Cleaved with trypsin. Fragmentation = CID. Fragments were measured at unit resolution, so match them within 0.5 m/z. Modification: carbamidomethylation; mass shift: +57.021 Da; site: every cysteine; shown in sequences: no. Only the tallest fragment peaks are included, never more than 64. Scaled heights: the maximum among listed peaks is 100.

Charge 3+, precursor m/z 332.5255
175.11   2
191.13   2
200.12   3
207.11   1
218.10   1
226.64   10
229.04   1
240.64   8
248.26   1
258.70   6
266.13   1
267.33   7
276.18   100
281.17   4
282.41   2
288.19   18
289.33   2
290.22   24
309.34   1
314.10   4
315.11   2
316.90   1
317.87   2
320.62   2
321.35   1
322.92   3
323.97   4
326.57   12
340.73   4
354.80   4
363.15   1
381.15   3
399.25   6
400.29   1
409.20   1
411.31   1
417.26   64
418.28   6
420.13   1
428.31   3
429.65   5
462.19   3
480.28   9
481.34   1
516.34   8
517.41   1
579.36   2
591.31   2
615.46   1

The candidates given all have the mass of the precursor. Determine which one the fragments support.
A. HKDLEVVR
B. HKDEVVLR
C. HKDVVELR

Best fit: C
The b and y ion matches total 7 for A, 9 for B and 16 for C.

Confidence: 0.99
Ions assigned: 175.11 y1; 288.19 y2; 417.26 y3; 516.34 y4; 258.70 y4 2+; 381.15 b3; 480.28 b4; 240.64 b4 2+; 579.36 b5; 290.22 b5 2+; 354.80 b6 2+; 399.25 y3-H2O; 326.57 prec-H2O 3+; 400.29 y3-H2O 13C; 418.28 y3 13C; 481.34 b4 13C; 517.41 y4 13C